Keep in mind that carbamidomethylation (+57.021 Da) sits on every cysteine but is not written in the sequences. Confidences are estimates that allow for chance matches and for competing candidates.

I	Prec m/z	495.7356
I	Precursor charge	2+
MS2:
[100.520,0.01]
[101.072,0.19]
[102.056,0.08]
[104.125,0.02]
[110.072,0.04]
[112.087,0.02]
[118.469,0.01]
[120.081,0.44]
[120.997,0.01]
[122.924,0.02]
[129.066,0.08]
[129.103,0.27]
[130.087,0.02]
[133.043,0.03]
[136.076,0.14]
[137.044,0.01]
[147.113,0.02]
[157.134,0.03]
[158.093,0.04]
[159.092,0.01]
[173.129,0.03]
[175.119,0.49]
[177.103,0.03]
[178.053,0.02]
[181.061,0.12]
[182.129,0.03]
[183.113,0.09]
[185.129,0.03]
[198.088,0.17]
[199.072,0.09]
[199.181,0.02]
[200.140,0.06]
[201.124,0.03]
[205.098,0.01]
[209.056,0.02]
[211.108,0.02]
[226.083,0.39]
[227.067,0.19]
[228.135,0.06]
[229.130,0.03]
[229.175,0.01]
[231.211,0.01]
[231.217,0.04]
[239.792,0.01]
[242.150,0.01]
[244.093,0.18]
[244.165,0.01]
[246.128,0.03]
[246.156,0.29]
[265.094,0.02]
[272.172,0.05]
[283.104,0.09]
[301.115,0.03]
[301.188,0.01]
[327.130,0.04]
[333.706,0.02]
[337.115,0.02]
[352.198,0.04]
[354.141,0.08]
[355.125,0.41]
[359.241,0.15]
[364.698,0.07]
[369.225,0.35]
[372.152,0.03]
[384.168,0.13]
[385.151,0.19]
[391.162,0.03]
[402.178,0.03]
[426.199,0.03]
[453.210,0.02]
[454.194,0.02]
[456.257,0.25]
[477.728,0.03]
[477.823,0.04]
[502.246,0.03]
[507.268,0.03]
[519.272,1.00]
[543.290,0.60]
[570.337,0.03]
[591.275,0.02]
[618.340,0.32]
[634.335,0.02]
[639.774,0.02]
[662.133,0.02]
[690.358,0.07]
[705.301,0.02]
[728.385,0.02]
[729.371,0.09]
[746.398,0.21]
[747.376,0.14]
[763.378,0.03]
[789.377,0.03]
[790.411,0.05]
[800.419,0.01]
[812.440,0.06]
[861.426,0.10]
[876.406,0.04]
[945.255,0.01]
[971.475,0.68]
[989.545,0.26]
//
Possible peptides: {"ENGFSSPPR": "very high, 99%"}
Modified residues: none
Elemental formula: C42H63N13O15
Error: -0.0 ppm
Bond coverage: 8 of 8
Protein match: DNA topoisomerase 1 (Top1, Q04750)
Protein's organism: Mus musculus
Observed mass: 989.457 Da
Peak identities:
ion	m/z
y1	175.12
y2	272.17
y3	369.23
y4	456.26
y5	543.29
y6	690.36
y7	747.38
y8	861.43
b2	244.09
b3	301.12
y1-NH3	158.09
y3-NH3	352.20
y7-H2O	729.37
b2-H2O	226.08
b2-NH3	227.07
b3-H2O	283.10
a1	102.06
immonium R-NH3	112.09
immonium F	120.08

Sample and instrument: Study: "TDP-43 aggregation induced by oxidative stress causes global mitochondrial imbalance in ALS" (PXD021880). The sample analysed here came from Mus musculus. Protease for the digest: trypsin. What were the spectra measured on? Q Exactive HF. Fragments with a clear isotope pattern were recalculated as singly charged ions.